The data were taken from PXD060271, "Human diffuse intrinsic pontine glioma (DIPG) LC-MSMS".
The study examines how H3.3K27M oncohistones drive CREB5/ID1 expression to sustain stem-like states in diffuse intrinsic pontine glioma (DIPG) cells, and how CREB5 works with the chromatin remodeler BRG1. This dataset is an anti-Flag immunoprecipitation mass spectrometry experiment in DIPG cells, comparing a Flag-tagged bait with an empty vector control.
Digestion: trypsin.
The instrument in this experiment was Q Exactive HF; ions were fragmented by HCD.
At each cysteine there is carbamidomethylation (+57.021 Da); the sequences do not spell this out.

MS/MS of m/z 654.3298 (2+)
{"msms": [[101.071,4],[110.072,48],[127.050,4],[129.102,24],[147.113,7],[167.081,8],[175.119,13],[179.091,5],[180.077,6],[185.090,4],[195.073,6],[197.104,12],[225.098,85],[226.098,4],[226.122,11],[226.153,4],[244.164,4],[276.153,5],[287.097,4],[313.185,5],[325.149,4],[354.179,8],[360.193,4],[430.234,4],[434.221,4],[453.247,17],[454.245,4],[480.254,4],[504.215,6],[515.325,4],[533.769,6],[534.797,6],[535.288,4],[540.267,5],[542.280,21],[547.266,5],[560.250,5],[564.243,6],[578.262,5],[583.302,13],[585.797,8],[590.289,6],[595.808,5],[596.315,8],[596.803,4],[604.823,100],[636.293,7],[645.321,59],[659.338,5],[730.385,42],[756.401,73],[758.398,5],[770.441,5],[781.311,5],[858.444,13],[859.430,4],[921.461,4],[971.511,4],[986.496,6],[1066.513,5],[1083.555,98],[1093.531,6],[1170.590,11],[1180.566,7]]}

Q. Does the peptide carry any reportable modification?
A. No, none.

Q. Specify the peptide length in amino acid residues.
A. 12 residues.

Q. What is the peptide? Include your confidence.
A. HSPQQPSNGSLR [confident, 99%]

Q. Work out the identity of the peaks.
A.
Imm-Q 101.07
Imm-H 110.07
internal SP-H2O 167.08
y(1) 175.12
internal SP 185.09
a(2) 197.10
b(2) 225.10
internal PQQ 354.18
y(10)-NH3²⁺ 533.77
y(10)²⁺ 542.28
b(5) 578.26
y(11)²⁺ 585.80
prec-H2O²⁺ 645.32
y(7) 730.39
y(8) 858.44
y(9) 986.50
y(10) 1083.56
y(11) 1170.59

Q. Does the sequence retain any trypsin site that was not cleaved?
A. No missed cleavages.

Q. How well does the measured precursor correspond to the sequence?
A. With a calculated m/z of 654.3262, the error comes to +5.5 ppm.

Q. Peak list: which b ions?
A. b2 and b5.

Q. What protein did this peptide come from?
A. Tight junction protein 1 (TJP1, Q07157), residues 328 to 339.